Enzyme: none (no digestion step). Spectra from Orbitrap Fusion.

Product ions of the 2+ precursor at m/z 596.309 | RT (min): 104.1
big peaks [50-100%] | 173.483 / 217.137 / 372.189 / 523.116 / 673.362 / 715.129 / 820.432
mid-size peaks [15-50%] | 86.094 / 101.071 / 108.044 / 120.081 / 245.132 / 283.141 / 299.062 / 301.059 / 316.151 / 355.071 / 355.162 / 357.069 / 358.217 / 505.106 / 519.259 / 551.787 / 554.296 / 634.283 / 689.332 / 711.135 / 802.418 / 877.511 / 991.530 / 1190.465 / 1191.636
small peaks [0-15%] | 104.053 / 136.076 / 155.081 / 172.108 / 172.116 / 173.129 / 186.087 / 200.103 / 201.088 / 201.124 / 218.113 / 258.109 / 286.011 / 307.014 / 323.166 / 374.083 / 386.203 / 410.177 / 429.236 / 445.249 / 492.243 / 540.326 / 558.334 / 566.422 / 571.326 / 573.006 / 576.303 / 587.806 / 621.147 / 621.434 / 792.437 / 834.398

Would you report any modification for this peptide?
Negative.

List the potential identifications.
* MLLSLDFPGQA (0.99)

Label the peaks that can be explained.
y4	372.189
b7	820.432
b6	673.362
a2	217.137
int(PGQ)	283.141
y4-NH3	355.162
b7-H2O	802.418
y5	519.259
b2	245.132
b3	358.217
F immonium	120.081
y6	634.283
int(SLD)	316.151
Q immonium	101.071
L/I immonium	86.094
y8	834.398
y2-NH3	201.088
y2	218.113
b5	558.334
int(LSLD)	429.236
b5-H2O	540.326
a7	792.437
int(LS)	201.124
y3-NH3	258.109
int(PG)	155.081
int(LS-CO)	173.129
b4	445.249
M immonium	104.053
int(GQ)	186.087
y2-H2O	200.103

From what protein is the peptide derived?
Glypican-3 (GPC3, P51654), residues 14 to 24.